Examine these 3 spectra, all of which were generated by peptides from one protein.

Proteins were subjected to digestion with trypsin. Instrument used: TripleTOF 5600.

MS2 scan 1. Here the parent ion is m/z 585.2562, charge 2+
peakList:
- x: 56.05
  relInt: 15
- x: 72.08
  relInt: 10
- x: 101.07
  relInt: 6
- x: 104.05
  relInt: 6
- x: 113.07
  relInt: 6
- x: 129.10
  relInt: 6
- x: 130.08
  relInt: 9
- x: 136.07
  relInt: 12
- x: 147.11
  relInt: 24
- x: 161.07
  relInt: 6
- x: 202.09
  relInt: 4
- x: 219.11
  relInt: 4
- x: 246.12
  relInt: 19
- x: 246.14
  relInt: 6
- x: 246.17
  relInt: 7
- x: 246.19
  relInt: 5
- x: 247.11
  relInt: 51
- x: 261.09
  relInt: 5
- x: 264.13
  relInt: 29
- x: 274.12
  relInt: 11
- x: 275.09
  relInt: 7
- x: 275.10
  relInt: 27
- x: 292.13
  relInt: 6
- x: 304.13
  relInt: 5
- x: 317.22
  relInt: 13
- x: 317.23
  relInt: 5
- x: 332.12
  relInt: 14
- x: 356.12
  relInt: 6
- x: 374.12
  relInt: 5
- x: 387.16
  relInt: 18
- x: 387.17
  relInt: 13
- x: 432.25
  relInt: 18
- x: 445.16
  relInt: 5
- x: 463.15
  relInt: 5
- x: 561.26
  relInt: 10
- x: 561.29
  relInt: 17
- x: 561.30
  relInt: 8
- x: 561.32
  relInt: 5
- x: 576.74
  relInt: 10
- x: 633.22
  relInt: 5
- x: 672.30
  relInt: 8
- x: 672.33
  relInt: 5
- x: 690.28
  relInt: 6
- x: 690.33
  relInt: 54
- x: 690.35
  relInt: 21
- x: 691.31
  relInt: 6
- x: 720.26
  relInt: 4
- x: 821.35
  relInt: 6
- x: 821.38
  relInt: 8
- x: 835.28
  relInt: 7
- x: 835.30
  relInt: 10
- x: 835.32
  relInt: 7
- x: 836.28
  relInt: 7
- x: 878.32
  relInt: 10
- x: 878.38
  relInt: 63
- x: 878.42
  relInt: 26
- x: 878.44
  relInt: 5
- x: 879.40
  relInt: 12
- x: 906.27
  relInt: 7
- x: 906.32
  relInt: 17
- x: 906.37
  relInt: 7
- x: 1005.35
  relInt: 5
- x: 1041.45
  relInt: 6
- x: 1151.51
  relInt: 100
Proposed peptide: QYGMEEDAVK
Reliability: 99%
Alternatives: none close
Fragment annotation:
* 147.11 = y1
* 246.17 = y2
* 317.22 = y3
* 432.25 = y4
* 561.29 = y5
* 690.33 = y6
* 821.38 = y7
* 878.38 = y8
* 1041.45 = y9
* 292.13 = b2
* 129.10 = y1-H2O
* 130.08 = y1-NH3
* 672.33 = y6-H2O
* 274.12 = b2-H2O
* 275.10 = b2-NH3
* 332.12 = b3-NH3
* 463.15 = b4-NH3
* 720.26 = b6-H2O
* 835.30 = b7-H2O
* 836.28 = b7-NH3
* 906.32 = b8-H2O
* 101.07 = a1
* 264.13 = a2
* 576.74 = precursor-NH3 2+
* 261.09 = internal-ME
* 374.12 = internal-EED
* 72.08 = imm(V)
* 104.05 = imm(M)
* 136.07 = imm(Y)

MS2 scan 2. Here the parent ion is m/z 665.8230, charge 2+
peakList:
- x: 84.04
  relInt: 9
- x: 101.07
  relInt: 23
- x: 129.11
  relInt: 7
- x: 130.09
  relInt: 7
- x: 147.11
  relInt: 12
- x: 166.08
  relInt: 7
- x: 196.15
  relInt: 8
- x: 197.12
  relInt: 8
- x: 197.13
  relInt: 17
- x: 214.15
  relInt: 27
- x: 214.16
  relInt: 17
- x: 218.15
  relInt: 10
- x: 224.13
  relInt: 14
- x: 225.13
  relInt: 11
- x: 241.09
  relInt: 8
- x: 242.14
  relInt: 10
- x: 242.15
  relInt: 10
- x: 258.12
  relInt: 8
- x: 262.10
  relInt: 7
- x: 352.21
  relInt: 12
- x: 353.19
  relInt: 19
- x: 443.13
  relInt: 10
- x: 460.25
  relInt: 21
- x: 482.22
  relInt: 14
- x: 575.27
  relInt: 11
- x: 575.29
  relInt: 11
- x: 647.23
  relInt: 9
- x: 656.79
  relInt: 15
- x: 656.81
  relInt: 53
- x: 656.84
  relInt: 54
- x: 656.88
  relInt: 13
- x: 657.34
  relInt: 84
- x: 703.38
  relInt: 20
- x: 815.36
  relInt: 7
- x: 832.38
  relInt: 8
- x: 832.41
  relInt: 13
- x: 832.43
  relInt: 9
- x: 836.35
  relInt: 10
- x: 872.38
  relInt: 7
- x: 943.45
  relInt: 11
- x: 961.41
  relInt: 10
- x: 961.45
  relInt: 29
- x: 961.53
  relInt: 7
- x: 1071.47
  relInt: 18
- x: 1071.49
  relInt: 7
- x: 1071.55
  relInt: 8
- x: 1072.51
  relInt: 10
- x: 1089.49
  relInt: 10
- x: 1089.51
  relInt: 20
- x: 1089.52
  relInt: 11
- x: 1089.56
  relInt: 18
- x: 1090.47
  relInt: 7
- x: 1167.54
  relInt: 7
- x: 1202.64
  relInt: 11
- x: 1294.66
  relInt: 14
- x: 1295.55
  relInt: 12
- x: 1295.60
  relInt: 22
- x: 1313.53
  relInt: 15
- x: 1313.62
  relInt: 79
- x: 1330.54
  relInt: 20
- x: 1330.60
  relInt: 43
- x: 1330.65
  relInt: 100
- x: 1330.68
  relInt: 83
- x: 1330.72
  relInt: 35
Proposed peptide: QLQEEKDNQAK
Reliability: 99%
Alternatives: none close
Fragment annotation:
* 147.11 = y1
* 218.15 = y2
* 460.25 = y4
* 575.29 = y5
* 703.38 = y6
* 832.41 = y7
* 961.45 = y8
* 1089.52 = y9
* 1202.64 = y10
* 242.15 = b2
* 130.09 = y1-NH3
* 815.36 = y7-NH3
* 943.45 = y8-H2O
* 1071.49 = y9-H2O
* 1072.51 = y9-NH3
* 224.13 = b2-H2O
* 225.13 = b2-NH3
* 352.21 = b3-H2O
* 353.19 = b3-NH3
* 482.22 = b4-NH3
* 1167.54 = b10-NH3
* 101.07 = a1
* 214.16 = a2
* 656.84 = precursor-H2O 2+
* 657.34 = precursor-NH3 2+
* 1330.68 = precursor
* 84.04 = imm(E-H2O)

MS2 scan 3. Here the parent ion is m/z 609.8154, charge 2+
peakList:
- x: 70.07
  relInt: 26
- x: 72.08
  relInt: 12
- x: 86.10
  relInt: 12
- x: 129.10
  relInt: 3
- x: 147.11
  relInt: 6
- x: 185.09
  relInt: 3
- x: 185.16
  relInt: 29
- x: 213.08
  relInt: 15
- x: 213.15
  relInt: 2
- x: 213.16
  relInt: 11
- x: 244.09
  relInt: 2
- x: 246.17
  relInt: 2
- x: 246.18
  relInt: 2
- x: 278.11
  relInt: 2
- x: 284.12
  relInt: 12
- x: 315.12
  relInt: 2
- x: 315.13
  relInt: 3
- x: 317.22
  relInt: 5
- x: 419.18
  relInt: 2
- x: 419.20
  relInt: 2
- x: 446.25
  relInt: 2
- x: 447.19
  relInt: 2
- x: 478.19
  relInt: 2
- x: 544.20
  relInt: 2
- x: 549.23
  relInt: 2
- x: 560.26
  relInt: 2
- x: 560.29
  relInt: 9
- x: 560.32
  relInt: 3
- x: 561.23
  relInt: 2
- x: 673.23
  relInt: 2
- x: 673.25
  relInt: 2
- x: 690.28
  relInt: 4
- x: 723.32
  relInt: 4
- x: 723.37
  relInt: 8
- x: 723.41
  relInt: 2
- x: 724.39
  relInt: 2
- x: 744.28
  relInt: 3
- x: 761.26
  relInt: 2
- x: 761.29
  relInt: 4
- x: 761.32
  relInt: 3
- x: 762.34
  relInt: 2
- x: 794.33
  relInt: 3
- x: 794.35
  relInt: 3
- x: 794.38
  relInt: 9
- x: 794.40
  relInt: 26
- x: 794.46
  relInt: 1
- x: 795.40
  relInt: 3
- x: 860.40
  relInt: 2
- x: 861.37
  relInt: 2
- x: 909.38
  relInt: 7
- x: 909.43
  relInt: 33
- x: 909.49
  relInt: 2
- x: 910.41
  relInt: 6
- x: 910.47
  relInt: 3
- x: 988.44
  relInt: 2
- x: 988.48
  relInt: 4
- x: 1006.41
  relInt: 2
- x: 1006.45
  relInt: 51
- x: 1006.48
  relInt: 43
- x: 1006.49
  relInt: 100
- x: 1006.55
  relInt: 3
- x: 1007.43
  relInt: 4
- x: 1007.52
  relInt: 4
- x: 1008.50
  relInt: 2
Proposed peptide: VLPDAYNEAVK
Reliability: 99%
Alternatives: none close
Fragment annotation:
* 246.18 = y2
* 317.22 = y3
* 560.29 = y5
* 723.37 = y6
* 794.40 = y7
* 909.43 = y8
* 1006.48 = y9
* 213.16 = b2
* 129.10 = y1-H2O
* 988.48 = y9-H2O
* 185.16 = a2
* 213.08 = internal-PD
* 244.09 = internal-NE
* 278.11 = internal-YN
* 284.12 = internal-PDA
* 315.13 = internal-NEA
* 447.19 = internal-PDAY
* 478.19 = internal-AYNE
* 561.23 = internal-PDAYN
* 690.28 = internal-PDAYNE
* 70.07 = imm(P)
* 72.08 = imm(V)
* 86.10 = imm(L/I)
* 795.40 = y7 iso1

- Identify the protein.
  Trigger factor (tig, A5VJ93, Limosilactobacillus reuteri).

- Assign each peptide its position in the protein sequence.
  VLPDAYNEAVK (72-82), QLQEEKDNQAK (276-286), QYGMEEDAVK (391-400).

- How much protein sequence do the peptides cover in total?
  Covered residues: 32/436 (7%).